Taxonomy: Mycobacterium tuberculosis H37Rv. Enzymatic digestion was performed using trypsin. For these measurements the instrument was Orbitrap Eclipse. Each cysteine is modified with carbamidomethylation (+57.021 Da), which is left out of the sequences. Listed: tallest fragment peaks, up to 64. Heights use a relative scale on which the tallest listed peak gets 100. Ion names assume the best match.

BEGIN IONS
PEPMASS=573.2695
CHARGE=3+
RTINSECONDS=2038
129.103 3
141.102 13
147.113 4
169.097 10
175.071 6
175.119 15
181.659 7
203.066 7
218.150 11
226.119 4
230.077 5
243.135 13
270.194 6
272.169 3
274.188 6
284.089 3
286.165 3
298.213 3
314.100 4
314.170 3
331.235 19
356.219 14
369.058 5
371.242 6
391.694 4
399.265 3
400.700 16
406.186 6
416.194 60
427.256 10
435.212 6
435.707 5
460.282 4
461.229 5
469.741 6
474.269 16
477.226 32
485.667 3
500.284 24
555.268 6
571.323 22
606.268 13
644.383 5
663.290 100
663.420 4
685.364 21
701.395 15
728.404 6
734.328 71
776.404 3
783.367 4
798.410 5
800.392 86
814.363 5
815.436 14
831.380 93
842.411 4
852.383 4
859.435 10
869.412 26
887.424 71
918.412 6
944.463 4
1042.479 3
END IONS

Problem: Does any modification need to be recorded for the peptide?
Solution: No, nothing to report.

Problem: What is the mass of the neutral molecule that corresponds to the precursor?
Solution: Evaluating 3 × (m/z − 1.00728) gives 1716.787 Da.

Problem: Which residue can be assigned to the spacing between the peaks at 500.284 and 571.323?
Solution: For a gap of 71.039, the match is alanine (A), with residue mass 71.037.

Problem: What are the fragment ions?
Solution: 175.119 = y1 +R | 406.186 = y3 +CA | 477.226 = y4 +A | 606.268 = y5 +E | 663.290 = y6 +G | 734.328 = y7 +A | 831.380 = y8 +P | 416.194 = y8 2+ | 918.412 = y9 +S | 270.194 = b2 +RL | 371.242 = b3 +T | 500.284 = b4 +E | 571.323 = b5 +A | 286.165 = b5 2+ | 685.364 = b6 +N | 800.392 = b7 +D | 400.700 = b7 2+ | 887.424 = b8 +S | 783.367 = b7-NH3 | 391.694 = b7-H2O 2+ | 869.412 = b8-H2O | 435.212 = b8-H2O 2+ | 435.707 = b8-NH3 2+ | 859.435 = a8 | 141.102 = int(PA-CO) | 169.097 = int(PA) | 175.071 = int(DS-CO) | 203.066 = int(DS) | 226.119 = int(PAG) | 230.077 = int(ND)

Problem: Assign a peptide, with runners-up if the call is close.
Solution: RLTEANDSPAGEACAR
Reliability: high
Runners-up: none found

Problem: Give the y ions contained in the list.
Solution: y1, y3, y4, y5, y6, y7, y8 and y9.

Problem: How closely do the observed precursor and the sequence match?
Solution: Theoretical m/z 573.2689; mass error +1.0 ppm.

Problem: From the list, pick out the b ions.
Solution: b2, b3, b4, b5, b6, b7 and b8.